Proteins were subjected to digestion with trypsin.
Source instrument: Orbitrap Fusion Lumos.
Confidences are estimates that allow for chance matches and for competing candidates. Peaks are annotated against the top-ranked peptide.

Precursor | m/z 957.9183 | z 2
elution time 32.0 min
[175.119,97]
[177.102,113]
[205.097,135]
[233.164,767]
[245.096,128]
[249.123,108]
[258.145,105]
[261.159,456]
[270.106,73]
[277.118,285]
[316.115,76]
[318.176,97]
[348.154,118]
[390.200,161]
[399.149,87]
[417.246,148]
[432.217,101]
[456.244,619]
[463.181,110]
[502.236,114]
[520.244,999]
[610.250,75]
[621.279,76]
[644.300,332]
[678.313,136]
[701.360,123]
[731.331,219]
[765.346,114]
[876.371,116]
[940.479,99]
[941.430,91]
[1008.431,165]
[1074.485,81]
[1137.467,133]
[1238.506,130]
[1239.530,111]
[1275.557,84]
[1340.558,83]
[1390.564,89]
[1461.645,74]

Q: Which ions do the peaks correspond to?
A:
* 520.24 = y4
* 621.28 = y5
* 678.31 = y6
* 765.35 = y7
* 1008.43 = y9
* 1137.47 = y10
* 1238.51 = y11
* 261.16 = b2
* 390.20 = b3
* 258.15 = y2-H2O
* 456.24 = y4-CH4SO
* 502.24 = y4-H2O
* 876.37 = y8-NH3
* 233.16 = a2
* 245.10 = internal PM(+15.99)
* 249.12 = internal FE-CO
* 277.12 = internal FE
* 316.12 = internal EAD
* 348.15 = internal FEA
* 463.18 = internal FEAD

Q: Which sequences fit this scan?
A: IFEADTTEDQSGTPM(+15.99)EK, probability 0.99

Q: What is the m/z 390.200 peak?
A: Ion: b3. m/z: 390.200. Corresponds to the first 3 residues (IFE), charge 1+.

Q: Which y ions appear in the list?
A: y4, y5, y6, y7, y9, y10 and y11.

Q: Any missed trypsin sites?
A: The peptide contains none.

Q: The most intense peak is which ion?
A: The peak at m/z 520.244 is y4: the last 4 residues (PMEK), charge 1+.